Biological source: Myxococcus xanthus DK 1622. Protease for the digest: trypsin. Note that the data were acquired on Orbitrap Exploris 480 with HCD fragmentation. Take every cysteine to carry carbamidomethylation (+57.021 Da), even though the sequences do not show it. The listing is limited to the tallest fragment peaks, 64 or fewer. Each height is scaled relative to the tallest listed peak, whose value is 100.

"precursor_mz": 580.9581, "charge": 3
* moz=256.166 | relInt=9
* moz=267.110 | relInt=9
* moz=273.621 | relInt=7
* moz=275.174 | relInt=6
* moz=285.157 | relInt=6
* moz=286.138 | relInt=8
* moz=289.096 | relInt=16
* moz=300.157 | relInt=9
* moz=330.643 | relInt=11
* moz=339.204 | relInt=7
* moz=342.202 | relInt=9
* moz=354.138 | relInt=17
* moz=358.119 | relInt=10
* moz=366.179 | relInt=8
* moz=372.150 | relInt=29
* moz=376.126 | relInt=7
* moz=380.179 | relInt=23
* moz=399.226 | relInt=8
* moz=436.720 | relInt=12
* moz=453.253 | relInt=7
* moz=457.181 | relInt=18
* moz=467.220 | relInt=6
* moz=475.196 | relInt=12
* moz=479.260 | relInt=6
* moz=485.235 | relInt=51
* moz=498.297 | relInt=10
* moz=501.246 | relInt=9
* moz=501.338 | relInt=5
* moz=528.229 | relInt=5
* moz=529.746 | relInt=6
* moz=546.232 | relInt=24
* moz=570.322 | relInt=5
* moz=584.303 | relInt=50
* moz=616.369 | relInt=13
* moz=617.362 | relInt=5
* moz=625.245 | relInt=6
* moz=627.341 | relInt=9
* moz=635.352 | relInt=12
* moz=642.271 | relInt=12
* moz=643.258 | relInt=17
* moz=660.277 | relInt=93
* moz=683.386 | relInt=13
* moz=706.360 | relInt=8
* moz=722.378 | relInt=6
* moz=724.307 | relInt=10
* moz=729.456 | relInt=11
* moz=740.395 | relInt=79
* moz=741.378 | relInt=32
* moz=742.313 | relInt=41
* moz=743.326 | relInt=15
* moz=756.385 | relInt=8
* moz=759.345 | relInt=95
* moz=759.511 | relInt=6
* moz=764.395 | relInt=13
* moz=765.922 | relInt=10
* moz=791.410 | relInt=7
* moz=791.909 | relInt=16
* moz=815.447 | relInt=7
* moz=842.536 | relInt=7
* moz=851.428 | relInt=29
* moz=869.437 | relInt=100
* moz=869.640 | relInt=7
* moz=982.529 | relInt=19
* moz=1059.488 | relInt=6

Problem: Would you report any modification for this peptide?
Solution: No modifications to list.

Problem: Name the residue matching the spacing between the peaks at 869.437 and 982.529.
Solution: The gap comes to 113.092. The residue that fits is leucine or isoleucine (L/I), residue mass 113.084.

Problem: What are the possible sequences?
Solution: CQSVANVIEGVVLEHS (99%)

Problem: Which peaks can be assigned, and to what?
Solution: [(256.166, "internal-GVV"), (267.110, "internal-EH"), (285.157, "internal-VAN"), (286.138, "internal-EGV"), (289.096, "b2"), (300.157, "internal-IEG"), (342.202, "internal-VIE"), (354.138, "y3-H2O"), (358.119, "b3-H2O"), (372.150, "y3"), (376.126, "b3"), (399.226, "internal-VIEG"), (457.181, "b4-H2O"), (467.220, "y4-H2O"), (475.196, "b4"), (479.260, "internal-VLEH"), (485.235, "y4"), (528.229, "b5-H2O"), (546.232, "b5"), (584.303, "y5"), (642.271, "b6-H2O"), (660.277, "b6"), (722.378, "y7-H2O"), (740.395, "y7"), (742.313, "b7-NH3"), (759.345, "b7"), (851.428, "y8-H2O"), (869.437, "y8"), (982.529, "y9")]